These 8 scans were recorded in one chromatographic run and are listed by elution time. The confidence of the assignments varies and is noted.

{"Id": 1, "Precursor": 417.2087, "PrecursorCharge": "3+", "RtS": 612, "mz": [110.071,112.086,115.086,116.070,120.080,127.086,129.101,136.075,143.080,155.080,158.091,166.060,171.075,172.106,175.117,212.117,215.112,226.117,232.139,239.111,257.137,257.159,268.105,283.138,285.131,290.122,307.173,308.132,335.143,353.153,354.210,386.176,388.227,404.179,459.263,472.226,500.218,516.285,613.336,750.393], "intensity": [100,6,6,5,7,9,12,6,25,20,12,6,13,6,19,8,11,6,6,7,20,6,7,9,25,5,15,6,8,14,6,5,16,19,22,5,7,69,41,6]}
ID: [+57.0215]-GTHFHPGAGVGR 65% or GTH[+57.0215]FHPGAGVGR 5% or something unlisted 30%
The peaks do not settle the modification site.
Identified fragments for the leading candidate:
110.071 → H immonium
112.086 → R-NH3 immonium
120.080 → F immonium
127.086 → internal PG-CO
155.080 → internal PG
158.091 → y1-NH3
175.117 → y1
215.112 → y2-NH3
226.117 → internal PGA
232.139 → y2
239.111 → internal TH
257.137 → internal HF-CO
283.138 → internal PGAG
285.131 → internal HF
307.173 → y7(2+)
335.143 → b3-H2O
353.153 → b3
386.176 → internal THF
388.227 → y4
459.263 → y5
472.226 → a4
500.218 → b4
516.285 → y6
613.336 → y7
750.393 → y8

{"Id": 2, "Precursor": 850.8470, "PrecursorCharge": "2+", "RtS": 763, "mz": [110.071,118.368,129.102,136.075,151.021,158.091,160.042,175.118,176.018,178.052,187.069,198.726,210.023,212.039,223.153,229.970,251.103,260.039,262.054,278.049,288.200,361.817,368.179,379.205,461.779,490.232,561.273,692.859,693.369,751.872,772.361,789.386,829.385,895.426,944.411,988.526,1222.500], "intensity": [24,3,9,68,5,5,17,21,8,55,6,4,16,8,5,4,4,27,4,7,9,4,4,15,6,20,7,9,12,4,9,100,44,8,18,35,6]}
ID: GAYGEDYDGPNAGGGSGR at M+1 90%
Identified fragments:
136.075 → Y immonium
158.091 → y1-NH3
175.118 → y1
490.232 → y6
561.273 → y7
772.361 → y9
829.385 → y10
944.411 → y11
1222.500 → y13

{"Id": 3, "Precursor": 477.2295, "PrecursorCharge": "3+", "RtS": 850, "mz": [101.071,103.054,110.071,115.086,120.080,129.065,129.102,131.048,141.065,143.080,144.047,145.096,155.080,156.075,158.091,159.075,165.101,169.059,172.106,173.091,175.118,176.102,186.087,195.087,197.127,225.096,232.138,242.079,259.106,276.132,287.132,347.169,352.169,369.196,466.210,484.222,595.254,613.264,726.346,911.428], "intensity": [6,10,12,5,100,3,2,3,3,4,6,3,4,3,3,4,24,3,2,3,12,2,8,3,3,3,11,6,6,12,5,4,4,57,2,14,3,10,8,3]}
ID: FQAATGQLEN[+0.9840]HGR 99%
Identified fragments:
101.071 → Q immonium
110.071 → H immonium
115.086 → internal AA-CO
120.080 → F immonium
141.065 → internal TG-H2O
143.080 → internal AA
145.096 → internal AT-CO
155.080 → internal AT-H2O
158.091 → y1-NH3
159.075 → internal TG
173.091 → internal AT
175.118 → y1
186.087 → internal GQ
195.087 → internal HG
232.138 → y2
259.106 → b2-NH3
276.132 → b2
287.132 → internal TGQ
347.169 → b3
352.169 → y3-NH3
369.196 → y3
466.210 → y4-H2O
484.222 → y4
595.254 → y5-H2O
613.264 → y5
726.346 → y6
911.428 → y8

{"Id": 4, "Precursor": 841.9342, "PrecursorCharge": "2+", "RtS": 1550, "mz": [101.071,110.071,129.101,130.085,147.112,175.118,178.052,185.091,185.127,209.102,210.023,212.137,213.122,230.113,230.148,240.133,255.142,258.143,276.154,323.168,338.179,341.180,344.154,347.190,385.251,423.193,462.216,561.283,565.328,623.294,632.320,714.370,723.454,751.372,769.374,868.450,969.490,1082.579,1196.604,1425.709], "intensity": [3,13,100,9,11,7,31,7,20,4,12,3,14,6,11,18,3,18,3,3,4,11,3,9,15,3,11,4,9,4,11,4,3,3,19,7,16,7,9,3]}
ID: [+57.0215]-VTTQNLTVHAVDAEK 75% or something unlisted 25%
Identified fragments:
101.071 → Q immonium
110.071 → H immonium
129.101 → a1
130.085 → y1-NH3
147.112 → y1
209.102 → internal HA
230.113 → internal TQ
230.148 → a2
240.133 → b2-H2O
258.143 → b2
276.154 → y2
338.179 → internal TVH
341.180 → b3-H2O
344.154 → internal TQN
347.190 → y3
423.193 → internal HAVD
462.216 → y4
561.283 → y5
632.320 → y6
714.370 → b6
751.372 → y7-H2O
769.374 → y7
868.450 → y8
969.490 → y9
1082.579 → y10
1196.604 → y11
1425.709 → y13

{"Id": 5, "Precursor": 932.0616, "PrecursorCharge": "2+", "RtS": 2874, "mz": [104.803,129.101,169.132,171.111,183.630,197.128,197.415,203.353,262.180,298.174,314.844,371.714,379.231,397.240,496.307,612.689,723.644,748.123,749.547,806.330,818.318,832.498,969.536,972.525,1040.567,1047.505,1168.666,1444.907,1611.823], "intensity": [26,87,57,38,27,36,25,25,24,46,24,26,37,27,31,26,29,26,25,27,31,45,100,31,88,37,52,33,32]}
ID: VVPVTVVKAGPNVVTQVR at M+1 85% or something unlisted 15%
Identified fragments:
298.174 → internal PVT
397.240 → internal VPVT
496.307 → b5
969.536 → y9
1040.567 → y10
1168.666 → y11

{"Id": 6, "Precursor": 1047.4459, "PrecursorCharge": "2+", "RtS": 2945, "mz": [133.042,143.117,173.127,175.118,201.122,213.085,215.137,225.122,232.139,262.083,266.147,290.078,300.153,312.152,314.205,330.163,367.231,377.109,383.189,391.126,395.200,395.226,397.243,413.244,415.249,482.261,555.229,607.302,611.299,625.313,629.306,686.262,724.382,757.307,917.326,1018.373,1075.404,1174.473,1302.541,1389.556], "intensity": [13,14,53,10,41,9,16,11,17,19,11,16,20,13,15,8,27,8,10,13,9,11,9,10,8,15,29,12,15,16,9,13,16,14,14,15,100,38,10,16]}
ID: SILTC[+57.0215]ESQVGTC[+57.0215]AMC[+57.0215]YGR at M+1 99%
Identified fragments:
133.042 → C(cam) immonium
173.127 → a2
175.118 → y1
201.122 → b2
215.137 → internal LT
232.139 → y2
262.083 → internal TC[+57.0215]
290.078 → internal C[+57.0215]E
314.205 → b3
377.109 → internal C[+57.0215]ES
391.126 → internal TC[+57.0215]E
395.200 → y3
397.243 → b4-H2O
415.249 → b4
555.229 → y4
686.262 → y5
757.307 → y6
917.326 → y7
1018.373 → y8
1075.404 → y9
1174.473 → y10
1302.541 → y11
1389.556 → y12

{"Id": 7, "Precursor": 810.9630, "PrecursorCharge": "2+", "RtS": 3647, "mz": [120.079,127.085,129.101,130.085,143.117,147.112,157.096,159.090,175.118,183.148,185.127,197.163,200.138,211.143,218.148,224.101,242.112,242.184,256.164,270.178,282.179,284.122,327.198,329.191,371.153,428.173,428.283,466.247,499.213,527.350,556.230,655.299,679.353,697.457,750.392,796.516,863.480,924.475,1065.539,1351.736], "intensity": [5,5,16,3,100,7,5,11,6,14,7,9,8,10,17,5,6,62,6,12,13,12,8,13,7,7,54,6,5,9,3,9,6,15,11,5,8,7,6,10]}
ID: [+57.0215]-LVGPSGEQVGIVPLAK 70% or something unlisted 30%
Identified fragments:
129.101 → y1-H2O
130.085 → y1-NH3
143.117 → a1
147.112 → y1
157.096 → internal VG
183.148 → internal PL-CO
185.127 → internal LA
200.138 → y2-H2O
211.143 → internal PL
218.148 → y2
224.101 → internal GPS-H2O
242.112 → internal GPS
242.184 → a2
270.178 → b2
282.179 → internal PLA
327.198 → b3
371.153 → internal PSGE
428.283 → y4
499.213 → internal PSGEQ
527.350 → y5
697.457 → y7
796.516 → y8
924.475 → b9
1351.736 → y14

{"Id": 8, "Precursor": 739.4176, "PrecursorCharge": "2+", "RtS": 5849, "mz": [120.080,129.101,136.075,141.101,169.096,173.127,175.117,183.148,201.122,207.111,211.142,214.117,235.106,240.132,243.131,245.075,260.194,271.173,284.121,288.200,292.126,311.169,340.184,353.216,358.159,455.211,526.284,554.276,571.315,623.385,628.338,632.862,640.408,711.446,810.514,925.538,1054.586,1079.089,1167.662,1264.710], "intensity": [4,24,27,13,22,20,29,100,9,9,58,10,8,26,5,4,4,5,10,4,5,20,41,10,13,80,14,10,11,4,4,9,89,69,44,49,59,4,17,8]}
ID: [+43.0058]-GLPLEDVAPAALLR 85% or something unlisted 15%
Identified fragments:
141.101 → internal AP-CO
169.096 → internal AP
175.117 → y1
183.148 → internal LP-CO
211.142 → internal LP
214.117 → b2
240.132 → internal APA
243.131 → internal LE
245.075 → internal ED
271.173 → y2-NH3
288.200 → y2
311.169 → b3
340.184 → internal PLE
353.216 → internal PAAL
358.159 → internal LED
455.211 → internal PLED
554.276 → internal PLEDV
623.385 → y6-NH3
632.862 → y12(2+)
640.408 → y6
711.446 → y7
810.514 → y8
925.538 → y9
1054.586 → y10
1167.662 → y11
1264.710 → y12

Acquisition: Origin (species): Streptomyces coelicolor A3(2). YEME cultures treated with 0.25 µg/ml tetracycline for 2 h; 70S ribosomes purified by sucrose gradient, urea denatured, reduced, alkylated, trypsin digested, C18 cleaned; nanoLC C18 100 min gradient, Q Exactive HCD, label-free quantification in MaxQuant. Protein cleavage by trypsin. Data were collected with HCD fragmentation on Q Exactive.